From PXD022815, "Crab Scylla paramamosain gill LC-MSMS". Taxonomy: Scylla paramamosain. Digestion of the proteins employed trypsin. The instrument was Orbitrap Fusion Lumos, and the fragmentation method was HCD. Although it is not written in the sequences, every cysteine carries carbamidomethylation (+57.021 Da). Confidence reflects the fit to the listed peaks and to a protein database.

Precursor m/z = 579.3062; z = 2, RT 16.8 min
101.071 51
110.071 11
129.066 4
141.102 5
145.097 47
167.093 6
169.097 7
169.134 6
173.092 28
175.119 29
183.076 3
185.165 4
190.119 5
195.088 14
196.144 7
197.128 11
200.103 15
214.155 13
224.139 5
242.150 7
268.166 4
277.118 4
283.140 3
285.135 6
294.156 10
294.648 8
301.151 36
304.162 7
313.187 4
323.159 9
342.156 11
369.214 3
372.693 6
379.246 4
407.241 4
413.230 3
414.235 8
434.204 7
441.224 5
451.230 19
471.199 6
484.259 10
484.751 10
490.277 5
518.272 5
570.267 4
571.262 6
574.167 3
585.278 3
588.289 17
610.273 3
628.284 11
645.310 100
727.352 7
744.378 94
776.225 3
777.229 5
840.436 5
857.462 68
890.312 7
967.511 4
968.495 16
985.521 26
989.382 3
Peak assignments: 175.119 -> y1 | 304.162 -> y2 | 451.230 -> y3 | 588.289 -> y4 | 645.310 -> y5 | 323.159 -> y5^2+ | 744.378 -> y6 | 372.693 -> y6^2+ | 857.462 -> y7 | 985.521 -> y8 | 173.092 -> b2 | 301.151 -> b3 | 414.235 -> b4 | 434.204 -> y3-NH3 | 571.262 -> y4-NH3 | 628.284 -> y5-NH3 | 727.352 -> y6-NH3 | 840.436 -> y7-NH3 | 967.511 -> y8-H2O | 968.495 -> y8-NH3 | 484.259 -> y8-H2O^2+ | 484.751 -> y8-NH3^2+ | 283.140 -> b3-H2O | 145.097 -> a2 | 167.093 -> int(GH-CO) | 195.088 -> int(GH) | 200.103 -> int(AQ) | 214.155 -> int(QL-CO) | 242.150 -> int(QL) | 277.118 -> int(FE) | 285.135 -> int(HF) | 294.156 -> int(VGH) | 313.187 -> int(AQL) | 342.156 -> int(GHF) | 407.241 -> int(LVGH) | 441.224 -> int(VGHF) | 471.199 -> int(GHFE) | 101.071 -> imm. Q | 110.071 -> imm. H
Putative peptide: TAQLVGHFER (prob. 0.99)
Matched intensity: 86% | Bond coverage: 8 of 9 | Species: Scylla paramamosain | Measured neutral mass: 1156.598 Da | Order not shown by the fragments: T1-A2